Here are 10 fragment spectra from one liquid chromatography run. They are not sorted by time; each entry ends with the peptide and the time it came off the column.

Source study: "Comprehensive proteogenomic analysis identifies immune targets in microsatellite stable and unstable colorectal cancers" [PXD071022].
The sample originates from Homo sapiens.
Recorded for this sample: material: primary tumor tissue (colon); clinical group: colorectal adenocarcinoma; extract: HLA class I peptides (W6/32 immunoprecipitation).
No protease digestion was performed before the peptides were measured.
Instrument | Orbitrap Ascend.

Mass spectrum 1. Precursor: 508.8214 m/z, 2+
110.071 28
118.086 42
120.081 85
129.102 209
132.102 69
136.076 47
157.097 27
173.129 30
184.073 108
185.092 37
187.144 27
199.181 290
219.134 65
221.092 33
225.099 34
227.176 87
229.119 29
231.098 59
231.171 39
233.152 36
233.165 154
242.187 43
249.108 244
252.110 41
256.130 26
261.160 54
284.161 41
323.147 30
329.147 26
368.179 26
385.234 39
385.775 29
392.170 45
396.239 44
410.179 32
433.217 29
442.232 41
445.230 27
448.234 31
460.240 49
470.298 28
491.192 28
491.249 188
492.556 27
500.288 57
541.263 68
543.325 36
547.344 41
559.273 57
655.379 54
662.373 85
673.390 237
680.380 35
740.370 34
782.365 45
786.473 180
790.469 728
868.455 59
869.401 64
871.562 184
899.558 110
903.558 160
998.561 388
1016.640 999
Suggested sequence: LLKDKSTLV [confident]
Annotation:
1016.640 precursor
790.469 y_7
199.181 a_2
871.562 a_8
786.473 b_7
903.558 y_8
899.558 b_8
227.176 b_2
662.373 y_6
118.086 y_1
547.344 y_5
231.171 y_2
470.298 b_4
Eluted at 41.6 min

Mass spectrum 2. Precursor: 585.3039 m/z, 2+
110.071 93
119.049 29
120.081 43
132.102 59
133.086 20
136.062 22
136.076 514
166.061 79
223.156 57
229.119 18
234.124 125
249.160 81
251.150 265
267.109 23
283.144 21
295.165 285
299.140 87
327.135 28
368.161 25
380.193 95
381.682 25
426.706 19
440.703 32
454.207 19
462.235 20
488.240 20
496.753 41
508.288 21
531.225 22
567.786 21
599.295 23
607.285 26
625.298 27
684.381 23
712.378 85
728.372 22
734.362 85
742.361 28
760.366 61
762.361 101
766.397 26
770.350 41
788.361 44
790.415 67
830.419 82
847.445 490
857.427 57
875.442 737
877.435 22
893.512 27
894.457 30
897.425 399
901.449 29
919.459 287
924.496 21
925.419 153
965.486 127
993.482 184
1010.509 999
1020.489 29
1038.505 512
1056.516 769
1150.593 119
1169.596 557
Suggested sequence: IHEKGFYYI [confident]
Annotation:
1010.509 a_8
1056.516 y_8
875.442 b_7
1169.596 precursor
136.076 imm(Y)
1038.505 b_8
847.445 a_7
919.459 y_7
295.165 y_2
251.150 b_2
380.193 b_3
110.071 imm(H)
299.140 YY-CO internal
712.378 b_6
790.415 y_6
132.102 y_1
223.156 a_2
857.427 b_7-H2O
120.081 imm(F)
1020.489 b_8-H2O
901.449 y_7-H2O
327.135 YY internal
368.161 GFY internal
267.109 HE internal
684.381 a_6
531.225 GFYY internal
508.288 b_4
462.235 EKGF internal
Eluted at 70.2 min

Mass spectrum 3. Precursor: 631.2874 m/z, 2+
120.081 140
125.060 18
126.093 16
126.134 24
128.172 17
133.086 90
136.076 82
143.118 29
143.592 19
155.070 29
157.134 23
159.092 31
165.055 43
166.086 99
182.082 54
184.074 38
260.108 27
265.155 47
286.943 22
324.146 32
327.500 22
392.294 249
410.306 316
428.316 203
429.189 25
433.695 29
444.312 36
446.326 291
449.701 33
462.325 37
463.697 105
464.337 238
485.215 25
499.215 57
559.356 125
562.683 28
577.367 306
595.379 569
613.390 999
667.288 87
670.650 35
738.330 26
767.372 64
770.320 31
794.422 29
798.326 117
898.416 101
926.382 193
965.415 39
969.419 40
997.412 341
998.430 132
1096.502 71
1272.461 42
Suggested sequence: WHDDIMQAVF [confident]
Annotation:
997.412 b_8
926.382 b_7
120.081 imm(F)
798.326 b_6
463.697 b_7++
166.086 y_1
667.288 b_5
1096.502 b_9
499.215 b_8++
265.155 y_2
324.146 b_2
159.092 imm(W)
Eluted at 107.2 min

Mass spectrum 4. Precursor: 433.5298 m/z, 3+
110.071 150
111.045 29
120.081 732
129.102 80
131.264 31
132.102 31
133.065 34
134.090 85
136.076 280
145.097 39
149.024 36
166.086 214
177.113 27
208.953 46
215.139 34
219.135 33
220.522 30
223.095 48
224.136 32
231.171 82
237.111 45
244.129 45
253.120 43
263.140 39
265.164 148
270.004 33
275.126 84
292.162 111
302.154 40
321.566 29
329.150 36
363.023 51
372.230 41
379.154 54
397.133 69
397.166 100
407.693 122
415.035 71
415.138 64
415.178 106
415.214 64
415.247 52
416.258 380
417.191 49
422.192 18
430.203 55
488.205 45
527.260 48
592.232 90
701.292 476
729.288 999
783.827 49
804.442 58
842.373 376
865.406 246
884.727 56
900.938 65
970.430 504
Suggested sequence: HHEMGHIQYF [confident]
Annotation:
729.288 b_6
120.081 imm(F)
970.430 b_8
701.292 a_6
842.373 b_7
136.076 imm(Y)
166.086 y_1
110.071 imm(H)
592.232 b_5
275.126 b_2
329.150 y_2
Eluted at 55.9 min

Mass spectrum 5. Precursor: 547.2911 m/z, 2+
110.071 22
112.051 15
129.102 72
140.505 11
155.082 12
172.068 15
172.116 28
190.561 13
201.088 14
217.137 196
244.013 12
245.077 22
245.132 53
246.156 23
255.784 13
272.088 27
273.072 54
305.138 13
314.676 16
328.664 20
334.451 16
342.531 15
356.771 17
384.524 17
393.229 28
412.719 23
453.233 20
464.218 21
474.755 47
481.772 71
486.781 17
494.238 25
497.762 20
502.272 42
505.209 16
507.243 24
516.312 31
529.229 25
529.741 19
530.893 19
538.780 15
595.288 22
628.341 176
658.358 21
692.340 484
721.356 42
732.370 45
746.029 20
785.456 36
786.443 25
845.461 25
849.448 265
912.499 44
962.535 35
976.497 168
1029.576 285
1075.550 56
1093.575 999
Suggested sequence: MLKEKM[Oxidation]QAV [confident]
Annotation:
1093.575 precursor
849.448 y_7
217.137 a_2
976.497 b_8
481.772 y_8++
245.132 b_2
912.499 b_8-CH4SO
502.272 b_4
721.356 y_6
785.456 y_7-CH4SO
962.535 y_8
464.218 y_4
453.233 b_7++
538.780 precursor-NH3++
Eluted at 21.1 min

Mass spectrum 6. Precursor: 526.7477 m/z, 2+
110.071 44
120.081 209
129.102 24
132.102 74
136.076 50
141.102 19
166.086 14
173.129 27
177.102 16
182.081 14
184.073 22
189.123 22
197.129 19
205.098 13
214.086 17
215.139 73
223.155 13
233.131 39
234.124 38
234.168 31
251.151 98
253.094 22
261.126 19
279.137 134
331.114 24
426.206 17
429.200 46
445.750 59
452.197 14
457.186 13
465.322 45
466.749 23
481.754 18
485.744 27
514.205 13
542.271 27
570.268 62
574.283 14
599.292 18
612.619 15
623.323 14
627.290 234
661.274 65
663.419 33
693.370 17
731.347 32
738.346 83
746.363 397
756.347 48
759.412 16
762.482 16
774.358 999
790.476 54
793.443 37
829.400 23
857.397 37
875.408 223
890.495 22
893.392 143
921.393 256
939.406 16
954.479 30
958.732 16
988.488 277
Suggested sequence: IHDGFGFM[Oxidation]L [confident]
Annotation:
774.358 b_7
746.363 a_7
921.393 b_8
627.290 b_6
875.408 y_8-CH4SO
120.081 imm(F)
279.137 y_2
251.151 b_2
738.346 y_7-CH4SO
132.102 y_1
215.139 y_2-CH4SO
570.268 b_5
756.347 b_7-H2O
110.071 imm(H)
857.397 b_8-CH4SO
542.271 a_5
253.094 HD internal
261.126 y_2-H2O
599.292 a_6
426.206 y_3
177.102 GF-CO internal
939.406 y_8
623.323 y_6-CH4SO
452.197 b_8-H2O++
205.098 GF internal
223.155 a_2
457.186 HDGF internal
Eluted at 98.0 min

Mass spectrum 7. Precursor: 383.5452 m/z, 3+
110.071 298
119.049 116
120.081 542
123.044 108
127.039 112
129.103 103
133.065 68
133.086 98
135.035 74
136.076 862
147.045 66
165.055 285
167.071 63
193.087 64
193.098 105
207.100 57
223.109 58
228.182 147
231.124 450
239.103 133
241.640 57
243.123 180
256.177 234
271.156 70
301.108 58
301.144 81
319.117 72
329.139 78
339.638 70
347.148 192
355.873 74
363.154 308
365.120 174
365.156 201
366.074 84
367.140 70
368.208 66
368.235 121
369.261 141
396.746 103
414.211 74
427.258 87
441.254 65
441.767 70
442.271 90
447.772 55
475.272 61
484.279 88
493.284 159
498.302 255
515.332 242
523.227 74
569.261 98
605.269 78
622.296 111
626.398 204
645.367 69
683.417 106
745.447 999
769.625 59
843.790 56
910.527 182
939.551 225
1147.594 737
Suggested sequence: RVLEKHFGY [confident]
Annotation:
745.447 b_6-H2O
136.076 imm(Y)
120.081 b_2-NH3++
110.071 imm(H)
498.302 b_4
256.177 b_2
626.398 b_5
910.527 b_7
228.182 a_2
369.261 b_3
239.103 y_2
484.279 b_8++
523.227 y_4
475.272 b_8-H2O++
Eluted at 40.0 min

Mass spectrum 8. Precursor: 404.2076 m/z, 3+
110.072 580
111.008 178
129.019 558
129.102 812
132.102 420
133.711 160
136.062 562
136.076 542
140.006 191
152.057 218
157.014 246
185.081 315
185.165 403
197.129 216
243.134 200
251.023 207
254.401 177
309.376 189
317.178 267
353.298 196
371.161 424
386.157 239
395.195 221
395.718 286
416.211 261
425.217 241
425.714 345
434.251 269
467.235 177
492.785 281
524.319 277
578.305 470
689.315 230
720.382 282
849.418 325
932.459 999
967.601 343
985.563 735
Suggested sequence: KPAHQASETEL [confident]
Annotation:
932.459 b_9-H2O
110.072 imm(H)
132.102 y_1
849.418 b_8
720.382 b_7
434.251 b_4
317.178 b_6++
416.211 b_8-H2O++
425.217 b_8++
243.134 y_2-H2O
Eluted at 21.1 min

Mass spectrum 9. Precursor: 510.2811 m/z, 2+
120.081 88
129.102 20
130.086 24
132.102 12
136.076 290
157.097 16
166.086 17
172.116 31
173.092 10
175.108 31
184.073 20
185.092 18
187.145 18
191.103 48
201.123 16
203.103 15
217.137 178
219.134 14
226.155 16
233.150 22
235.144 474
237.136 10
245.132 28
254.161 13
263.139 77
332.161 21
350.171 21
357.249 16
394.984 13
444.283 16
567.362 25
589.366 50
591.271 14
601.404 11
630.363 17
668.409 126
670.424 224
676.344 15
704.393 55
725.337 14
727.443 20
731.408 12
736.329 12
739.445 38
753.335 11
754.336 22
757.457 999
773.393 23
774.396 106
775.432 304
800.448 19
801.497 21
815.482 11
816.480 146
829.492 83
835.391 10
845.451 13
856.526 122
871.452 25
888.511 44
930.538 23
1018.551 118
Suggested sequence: MIADTVRTL [confident]
Annotation:
775.432 y_7
217.137 a_2
704.393 y_6
589.366 y_5
888.511 y_8
245.132 b_2
233.150 y_2
132.102 y_1
Apparently also in the isolation window: YVSPRILTA [z=2] - y_2 191.103, b_2 263.139, b_3 350.171, y_6 670.424, y_7 757.457, b_7 829.492, y_8 856.526, b_8 930.538
Eluted at 65.3 min

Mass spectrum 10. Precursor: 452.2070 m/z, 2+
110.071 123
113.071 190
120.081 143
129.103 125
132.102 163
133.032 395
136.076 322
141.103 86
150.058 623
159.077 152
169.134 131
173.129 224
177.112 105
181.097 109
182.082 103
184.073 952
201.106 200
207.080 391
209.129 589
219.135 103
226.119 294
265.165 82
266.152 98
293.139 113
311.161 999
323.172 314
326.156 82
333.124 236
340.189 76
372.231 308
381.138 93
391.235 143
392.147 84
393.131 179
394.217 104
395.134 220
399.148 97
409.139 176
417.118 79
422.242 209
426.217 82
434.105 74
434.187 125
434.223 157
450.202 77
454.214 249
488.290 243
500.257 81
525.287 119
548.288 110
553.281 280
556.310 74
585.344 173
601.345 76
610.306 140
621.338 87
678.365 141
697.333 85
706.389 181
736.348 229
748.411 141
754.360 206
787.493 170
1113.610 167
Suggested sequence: MPPQVGSGM [confident]
Annotation:
150.058 y_1
207.080 y_2
323.172 PPQ internal
553.281 b_5
454.214 b_4
333.124 y_4-H2O
736.348 b_8-H2O
422.242 PPQV internal
754.360 b_8
201.106 a_2
610.306 b_6
525.287 a_5
697.333 b_7
326.156 b_3
426.217 a_4
450.202 y_5
Eluted at 51.2 min